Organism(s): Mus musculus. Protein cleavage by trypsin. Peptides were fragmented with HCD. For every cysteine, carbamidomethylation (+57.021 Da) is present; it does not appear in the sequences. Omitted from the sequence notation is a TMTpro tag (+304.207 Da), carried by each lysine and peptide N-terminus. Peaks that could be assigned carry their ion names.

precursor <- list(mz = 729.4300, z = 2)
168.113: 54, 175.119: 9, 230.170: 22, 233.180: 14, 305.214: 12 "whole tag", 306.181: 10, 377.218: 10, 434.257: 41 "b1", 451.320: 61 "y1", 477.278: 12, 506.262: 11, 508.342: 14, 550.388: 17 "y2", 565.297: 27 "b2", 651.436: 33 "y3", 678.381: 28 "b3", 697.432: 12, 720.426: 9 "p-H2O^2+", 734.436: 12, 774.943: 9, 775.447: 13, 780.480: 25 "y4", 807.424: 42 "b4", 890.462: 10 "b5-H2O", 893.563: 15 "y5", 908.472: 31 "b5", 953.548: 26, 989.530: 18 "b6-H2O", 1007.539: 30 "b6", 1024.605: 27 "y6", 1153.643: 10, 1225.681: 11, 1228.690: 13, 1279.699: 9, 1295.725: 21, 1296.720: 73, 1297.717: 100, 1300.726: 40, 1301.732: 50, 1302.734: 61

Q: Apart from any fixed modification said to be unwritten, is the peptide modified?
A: No, there is none to report.

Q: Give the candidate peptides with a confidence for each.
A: EMLETVK 0.99

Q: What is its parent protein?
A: Eukaryotic translation initiation factor 4 gamma 3 (Eif4g3, Q80XI3), residues 1166 to 1172.

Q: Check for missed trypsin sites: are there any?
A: None were missed.